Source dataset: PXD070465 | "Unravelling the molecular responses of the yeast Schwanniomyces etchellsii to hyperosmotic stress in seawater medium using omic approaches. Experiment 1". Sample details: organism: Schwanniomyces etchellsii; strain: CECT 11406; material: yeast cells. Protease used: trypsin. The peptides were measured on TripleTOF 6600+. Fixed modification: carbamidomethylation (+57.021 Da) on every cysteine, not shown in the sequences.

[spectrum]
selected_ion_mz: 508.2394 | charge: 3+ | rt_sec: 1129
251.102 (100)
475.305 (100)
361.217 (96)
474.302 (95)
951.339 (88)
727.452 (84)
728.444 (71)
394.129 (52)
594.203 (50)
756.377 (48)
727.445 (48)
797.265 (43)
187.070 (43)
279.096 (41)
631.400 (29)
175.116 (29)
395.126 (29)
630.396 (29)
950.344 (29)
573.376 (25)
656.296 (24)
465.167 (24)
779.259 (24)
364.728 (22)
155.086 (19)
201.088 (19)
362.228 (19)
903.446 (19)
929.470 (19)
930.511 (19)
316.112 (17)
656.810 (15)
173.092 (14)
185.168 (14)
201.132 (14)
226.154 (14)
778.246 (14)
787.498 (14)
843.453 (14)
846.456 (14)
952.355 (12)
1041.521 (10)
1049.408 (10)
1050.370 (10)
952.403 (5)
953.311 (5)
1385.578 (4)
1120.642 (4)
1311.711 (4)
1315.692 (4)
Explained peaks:
internal AE-CO 173.092
y1 175.116
internal DA 187.070
internal AE 201.088
a2 251.102
b2 279.096
internal DAE 316.112
y3 361.217
b3 394.129
b4 465.167
y4 474.302
y5 573.376
b5 594.203
y6 630.396
y7 727.445
b7-H2O 778.246
b9 950.344
y10-NH3 1041.521
b10 1049.408
Match: DYDAESDPGVLSVR
Certainty: 0.99
PTMs: none | Precursor mass error: +1.1 ppm | Matched intensity: 48% | Backbone bonds with an ion: 10 of 13